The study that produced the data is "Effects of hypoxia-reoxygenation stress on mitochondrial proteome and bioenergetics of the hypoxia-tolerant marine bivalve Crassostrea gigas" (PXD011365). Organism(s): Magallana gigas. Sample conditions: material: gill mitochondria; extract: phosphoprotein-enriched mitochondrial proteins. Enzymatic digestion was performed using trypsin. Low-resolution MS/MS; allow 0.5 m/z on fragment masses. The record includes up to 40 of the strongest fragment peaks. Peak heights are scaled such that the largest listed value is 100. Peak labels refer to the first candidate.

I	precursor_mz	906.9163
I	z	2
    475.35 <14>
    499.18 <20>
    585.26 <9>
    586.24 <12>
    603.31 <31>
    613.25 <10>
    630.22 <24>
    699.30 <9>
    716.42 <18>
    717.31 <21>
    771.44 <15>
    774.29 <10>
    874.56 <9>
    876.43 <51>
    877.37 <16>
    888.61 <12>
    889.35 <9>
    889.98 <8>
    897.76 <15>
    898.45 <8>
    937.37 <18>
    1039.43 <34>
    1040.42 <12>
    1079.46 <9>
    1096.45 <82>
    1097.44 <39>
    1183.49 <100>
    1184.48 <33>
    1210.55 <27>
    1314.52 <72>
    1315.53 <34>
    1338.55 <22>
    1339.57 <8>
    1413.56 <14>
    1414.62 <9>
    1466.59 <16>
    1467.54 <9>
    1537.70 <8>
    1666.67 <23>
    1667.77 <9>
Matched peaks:
y4+: 475.35
y5+: 603.31
y6+: 716.42
y7+: 876.43
y8+: 1039.43
y9+: 1096.45
y10+: 1183.49
y11+: 1314.52
y12+: 1413.56
y13++: 771.44
b5+: 499.18
b6+: 630.22
b7+: 717.31
b8+: 774.29
b9+: 937.37
b11+: 1210.55
b12+: 1338.55
b13+: 1466.59
b14+: 1537.70
b15+: 1666.67
y5-H2O+: 585.26
y5-NH3+: 586.24
b6-NH3+: 613.25
b7-H2O+ or y6-NH3+: 699.30
y9-NH3+ or b10-H2O+: 1079.46
precursor-H2O++: 897.76
y7+ M+1: 877.37
y8+ M+1: 1040.42
y10+ M+1: 1184.48
y11+ M+1: 1315.53
b12+ M+1: 1339.57
y12+ M+1: 1414.62
b13+ M+1: 1467.54
b15+ M+1: 1667.77
Rank 1: AAEQVMSGYC[Carbamidomethyl]IQQAEK, secure, 99%
PTMs: carbamidomethylation on C10 | Molecular formula: C75H121N21O27S2 | Monoisotopic mass: 1811.8182 Da | Precursor mass error: -0.1 ppm | Share of listed intensity explained: 90% | Cleavages seen: 13 of 15 | Precursor neutral mass: 1811.818 Da